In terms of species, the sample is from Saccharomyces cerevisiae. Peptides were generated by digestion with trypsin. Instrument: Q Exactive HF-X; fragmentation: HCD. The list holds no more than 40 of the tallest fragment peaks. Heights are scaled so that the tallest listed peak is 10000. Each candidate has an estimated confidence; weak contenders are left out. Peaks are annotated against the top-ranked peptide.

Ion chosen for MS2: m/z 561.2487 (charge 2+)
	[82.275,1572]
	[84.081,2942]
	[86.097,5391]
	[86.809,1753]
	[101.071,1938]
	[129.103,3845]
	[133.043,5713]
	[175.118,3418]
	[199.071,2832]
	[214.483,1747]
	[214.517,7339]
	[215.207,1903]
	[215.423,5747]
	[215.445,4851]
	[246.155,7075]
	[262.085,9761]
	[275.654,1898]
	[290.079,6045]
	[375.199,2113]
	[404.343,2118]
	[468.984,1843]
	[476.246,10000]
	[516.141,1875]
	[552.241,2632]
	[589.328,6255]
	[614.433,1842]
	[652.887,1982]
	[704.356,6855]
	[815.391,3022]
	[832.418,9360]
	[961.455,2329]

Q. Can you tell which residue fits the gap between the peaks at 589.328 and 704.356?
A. The peaks are 115.028 apart, matching aspartate (D) with residue mass 115.027.

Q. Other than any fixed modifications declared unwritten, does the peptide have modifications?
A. Yep: carbamidomethylation on C1.

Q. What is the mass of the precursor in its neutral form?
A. Taking the proton mass 1.00728 off the m/z and then multiplying by 2 gives 1120.483 Da.

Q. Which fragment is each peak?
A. {"y1": 175.118, "y2": 246.155, "y3": 375.199, "y4": 476.246, "y5": 589.328, "y6": 704.356, "y7": 832.418, "y8": 961.455, "b2": 290.079, "y7-17": 815.391, "b4-17": 516.141, "a1": 133.043, "a2": 262.085, "precursor-18(2+)": 552.241, "L/I immonium": 86.097, "Q immonium": 101.071}

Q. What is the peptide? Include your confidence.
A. {"C(+57.02)EQDITEAR": "99%"}

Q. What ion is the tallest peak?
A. The ion observed at m/z 476.246 is y4. It represents the last 4 residues (TEAR), charge 1+.

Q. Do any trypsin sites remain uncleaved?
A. None were missed.

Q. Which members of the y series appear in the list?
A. y1, y2, y3, y4, y5, y6, y7 and y8.